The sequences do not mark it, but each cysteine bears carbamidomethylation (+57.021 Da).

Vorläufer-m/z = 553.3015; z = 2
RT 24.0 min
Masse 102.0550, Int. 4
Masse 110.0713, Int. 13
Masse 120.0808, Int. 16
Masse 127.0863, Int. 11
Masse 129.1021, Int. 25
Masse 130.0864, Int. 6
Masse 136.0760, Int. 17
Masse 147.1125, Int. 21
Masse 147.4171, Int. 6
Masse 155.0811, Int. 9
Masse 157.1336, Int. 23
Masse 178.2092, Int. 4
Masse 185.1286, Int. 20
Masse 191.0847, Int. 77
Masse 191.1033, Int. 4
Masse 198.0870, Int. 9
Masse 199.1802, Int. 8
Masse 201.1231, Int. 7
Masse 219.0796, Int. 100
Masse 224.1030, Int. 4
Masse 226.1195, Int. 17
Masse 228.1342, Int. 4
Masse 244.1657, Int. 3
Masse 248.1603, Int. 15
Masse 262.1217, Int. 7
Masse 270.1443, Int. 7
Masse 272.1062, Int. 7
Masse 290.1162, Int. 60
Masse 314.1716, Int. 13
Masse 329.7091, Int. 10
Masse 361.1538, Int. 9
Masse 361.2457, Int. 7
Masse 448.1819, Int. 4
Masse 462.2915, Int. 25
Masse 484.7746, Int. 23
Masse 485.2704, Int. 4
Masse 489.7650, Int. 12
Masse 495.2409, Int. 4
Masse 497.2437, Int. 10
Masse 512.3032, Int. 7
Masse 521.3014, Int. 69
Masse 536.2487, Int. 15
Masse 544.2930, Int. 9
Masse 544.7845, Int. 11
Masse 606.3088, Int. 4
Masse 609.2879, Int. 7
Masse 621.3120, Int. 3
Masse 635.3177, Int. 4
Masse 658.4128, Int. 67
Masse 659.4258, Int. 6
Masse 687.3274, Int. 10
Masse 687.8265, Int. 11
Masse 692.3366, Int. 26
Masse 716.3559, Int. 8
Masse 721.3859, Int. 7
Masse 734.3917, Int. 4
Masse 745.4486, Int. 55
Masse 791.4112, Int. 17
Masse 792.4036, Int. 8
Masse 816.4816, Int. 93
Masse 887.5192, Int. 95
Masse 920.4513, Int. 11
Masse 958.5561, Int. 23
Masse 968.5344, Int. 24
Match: M(ox)AAASPVTLTK
Match confidence: 0.99
Next best: none
Modifications: oxidation on M1 | Molecular formula: C47H84N12O16S | Mass error: +3.2 ppm | Backbone bonds with an ion: 9 of 10 | Cleavage: one end was not made by the enzyme | Residues whose order the peaks leave open: P6-V7
Fragment annotation:
129.10	y1-H2O+
130.09	y1-NH3+
147.11	y1+
155.08	b2-CH4SO+
191.08	a2+
201.12	internal VT
219.08	b2+
226.12	b3-CH4SO+
248.16	y2+
262.12	a3+
272.11	b3-H2O+
290.12	b3+
329.71	y6++
361.15	b4+
361.25	y3+
448.18	b5+
462.29	y4+
512.30	internal PVTLT
521.30	p-CH4SO++
544.29	p-H2O++
544.78	p-NH3++
658.41	y6+
659.43	y6+ isotope
745.45	y7+
816.48	y8+
887.52	y9+
958.56	y10+

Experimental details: The sample: run type: standard; material: synthetic tryptic peptide pool. The peptide ions were fragmented by HCD; the mass spectrometer was Orbitrap Fusion ETD. Material: synthetic peptides.